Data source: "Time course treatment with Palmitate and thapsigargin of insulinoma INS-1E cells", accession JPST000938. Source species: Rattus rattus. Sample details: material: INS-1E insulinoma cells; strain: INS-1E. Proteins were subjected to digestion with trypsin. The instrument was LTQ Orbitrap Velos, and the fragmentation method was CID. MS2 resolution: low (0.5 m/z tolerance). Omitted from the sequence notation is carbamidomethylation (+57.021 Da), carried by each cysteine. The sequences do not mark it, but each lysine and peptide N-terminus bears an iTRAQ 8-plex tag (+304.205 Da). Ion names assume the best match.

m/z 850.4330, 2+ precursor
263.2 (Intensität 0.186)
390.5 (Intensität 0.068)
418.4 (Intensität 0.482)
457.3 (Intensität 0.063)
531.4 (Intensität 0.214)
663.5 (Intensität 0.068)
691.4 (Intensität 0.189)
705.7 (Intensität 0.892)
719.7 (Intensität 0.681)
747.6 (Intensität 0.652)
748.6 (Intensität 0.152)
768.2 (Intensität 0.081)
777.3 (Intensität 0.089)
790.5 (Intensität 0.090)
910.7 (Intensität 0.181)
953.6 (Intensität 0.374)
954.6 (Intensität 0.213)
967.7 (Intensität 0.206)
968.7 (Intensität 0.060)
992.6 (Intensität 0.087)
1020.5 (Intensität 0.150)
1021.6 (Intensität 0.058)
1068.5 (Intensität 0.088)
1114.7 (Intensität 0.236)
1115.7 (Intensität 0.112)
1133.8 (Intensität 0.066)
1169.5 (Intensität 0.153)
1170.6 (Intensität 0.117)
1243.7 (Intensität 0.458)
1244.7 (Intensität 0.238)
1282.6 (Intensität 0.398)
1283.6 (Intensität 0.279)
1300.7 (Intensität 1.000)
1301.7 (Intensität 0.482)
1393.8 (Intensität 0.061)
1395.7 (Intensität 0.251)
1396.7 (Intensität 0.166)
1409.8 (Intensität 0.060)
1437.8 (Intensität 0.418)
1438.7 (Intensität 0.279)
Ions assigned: [(263.2, "y2"), (390.5, "a1"), (418.4, "b1"), (457.3, "y4"), (531.4, "b2"), (719.7, "b10++"), (747.6, "b4"), (748.6, "b4 isotope"), (768.2, "b11++"), (790.5, "y7"), (910.7, "b5"), (953.6, "y8"), (954.6, "y8 isotope"), (967.7, "b6"), (968.7, "b6 isotope"), (1068.5, "y9"), (1114.7, "b7"), (1115.7, "b7 isotope"), (1169.5, "y10"), (1170.6, "y10 isotope"), (1243.7, "b8"), (1244.7, "b8 isotope"), (1282.6, "y11"), (1283.6, "y11 isotope"), (1300.7, "b9"), (1301.7, "b9 isotope"), (1409.8, "a10"), (1437.8, "b10"), (1438.7, "b10 isotope")]
Proposed sequence: ILTDYGFEGHPF - firm, 99%
Explained intensity: 79%; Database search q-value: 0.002; Measured neutral mass: 1698.851 Da